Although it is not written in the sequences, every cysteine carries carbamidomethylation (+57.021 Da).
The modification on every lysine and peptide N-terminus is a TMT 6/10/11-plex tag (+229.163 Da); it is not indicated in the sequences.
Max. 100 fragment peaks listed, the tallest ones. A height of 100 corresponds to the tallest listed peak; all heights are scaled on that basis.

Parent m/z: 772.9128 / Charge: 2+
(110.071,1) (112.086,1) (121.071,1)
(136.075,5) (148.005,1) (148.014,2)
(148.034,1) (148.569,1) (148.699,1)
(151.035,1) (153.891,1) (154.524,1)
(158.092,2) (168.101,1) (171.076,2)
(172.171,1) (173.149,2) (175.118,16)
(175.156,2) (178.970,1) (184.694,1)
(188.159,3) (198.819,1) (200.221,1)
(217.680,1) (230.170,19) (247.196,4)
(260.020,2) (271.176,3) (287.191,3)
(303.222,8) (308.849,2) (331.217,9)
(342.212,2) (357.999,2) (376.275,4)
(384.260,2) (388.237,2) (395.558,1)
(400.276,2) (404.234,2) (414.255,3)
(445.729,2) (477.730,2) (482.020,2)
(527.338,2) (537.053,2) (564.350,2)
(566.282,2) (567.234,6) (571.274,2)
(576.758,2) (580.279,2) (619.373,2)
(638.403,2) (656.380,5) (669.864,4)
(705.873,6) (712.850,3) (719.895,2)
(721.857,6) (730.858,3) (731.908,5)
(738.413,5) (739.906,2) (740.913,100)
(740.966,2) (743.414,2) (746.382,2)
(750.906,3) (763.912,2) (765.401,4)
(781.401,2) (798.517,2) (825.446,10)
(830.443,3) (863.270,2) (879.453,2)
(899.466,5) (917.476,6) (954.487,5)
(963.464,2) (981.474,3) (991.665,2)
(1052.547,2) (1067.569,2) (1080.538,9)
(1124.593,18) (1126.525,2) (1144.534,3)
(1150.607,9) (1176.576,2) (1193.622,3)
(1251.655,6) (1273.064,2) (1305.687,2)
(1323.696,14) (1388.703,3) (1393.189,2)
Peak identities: 112.09 [imm(R-NH3)] | 136.08 [imm(Y)] | 158.09 [y1-NH3+] | 175.12 [y1+] | 230.17 [cleaved tag] | 271.18 [y2-NH3+] | 303.22 [a1+] | 331.22 [b1+] | 384.26 [y3-NH3+] | 414.26 [b2-CH4SO+] | 527.34 [b3-CH4SO+] | 564.35 [y4+] | 656.38 [b4-CH4SO+] | 738.41 [y6+] | 740.91 [precursor-CH4SO++] | 743.41 [b5-CH4SO+] | 763.91 [precursor-H2O++] | 825.45 [y7+] | 830.44 [b6-CH4SO+] | 917.48 [b7-CH4SO+] | 954.49 [y8+] | 963.46 [b7-H2O+] | 981.47 [b7+] | 1067.57 [y9+] | 1080.54 [b8-CH4SO+] | 1126.53 [b8-H2O+] | 1144.53 [b8+] | 1150.61 [y10-CH4SO+] | 1193.62 [b9-CH4SO+]
Leading candidate: TM(+15.99)LESSSYLIR (secure)
PTMs: oxidation on M2; Monoisotopic mass: 1543.8119 Da; Intensity explained: 56%; Backbone bonds with an ion: 8 of 10; Protein: Talin-2 (Tln2, Q71LX4); Location: 1608-1618; Residues the ladder does not order: none

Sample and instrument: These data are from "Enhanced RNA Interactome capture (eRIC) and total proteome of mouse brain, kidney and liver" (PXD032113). Organism: Mus musculus. Sample details: strain: C57BL/6J; genotype: wild type. Proteins were subjected to digestion with trypsin. Acquired on Orbitrap Fusion Lumos.